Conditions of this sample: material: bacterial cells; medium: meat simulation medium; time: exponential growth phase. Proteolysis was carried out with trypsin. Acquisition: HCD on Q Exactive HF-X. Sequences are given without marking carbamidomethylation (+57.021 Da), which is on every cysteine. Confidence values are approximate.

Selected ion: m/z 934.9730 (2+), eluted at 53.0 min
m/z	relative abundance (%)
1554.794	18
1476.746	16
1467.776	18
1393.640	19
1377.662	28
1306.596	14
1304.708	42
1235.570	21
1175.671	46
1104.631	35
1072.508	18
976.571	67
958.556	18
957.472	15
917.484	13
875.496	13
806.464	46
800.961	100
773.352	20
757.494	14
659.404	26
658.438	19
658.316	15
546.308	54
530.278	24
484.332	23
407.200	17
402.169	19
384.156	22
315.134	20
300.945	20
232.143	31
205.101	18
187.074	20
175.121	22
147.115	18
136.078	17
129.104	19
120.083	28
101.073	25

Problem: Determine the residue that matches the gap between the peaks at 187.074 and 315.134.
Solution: Measured gap 128.060 versus residue mass 128.059: a match to glutamine (Q).

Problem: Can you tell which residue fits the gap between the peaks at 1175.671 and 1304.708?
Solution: A residue mass of 129.043, that of glutamate (E), matches the observed gap of 129.037.

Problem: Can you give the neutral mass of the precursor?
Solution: First m/z − 1.00728, then × 2: 1867.931 Da.

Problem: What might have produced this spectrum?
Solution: DAQSYEAQGLFISQVGR
Confidence in the match: confident

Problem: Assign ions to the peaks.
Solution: imm(Q) 101.073, imm(F) 120.083, imm(Y) 136.078, y1 175.121, b2 187.074, y2 232.143, b3 315.134, b4-H2O 384.156, b4 402.169, y5 546.308, y7 806.464, y9-H2O 958.556, y9 976.571, y10 1104.631, y11 1175.671, y12 1304.708, b13-NH3 1393.640, y13 1467.776

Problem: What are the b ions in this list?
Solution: b2, b3 and b4.

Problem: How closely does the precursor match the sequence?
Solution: We calculate m/z 934.9605, so the error is +13.4 ppm.

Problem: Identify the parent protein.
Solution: Copper resistance protein CopC (CNY62_04040, A0A1D2LUU7, Brochothrix thermosphacta), residues 513 to 529; it is shared, with other genes numbering 1.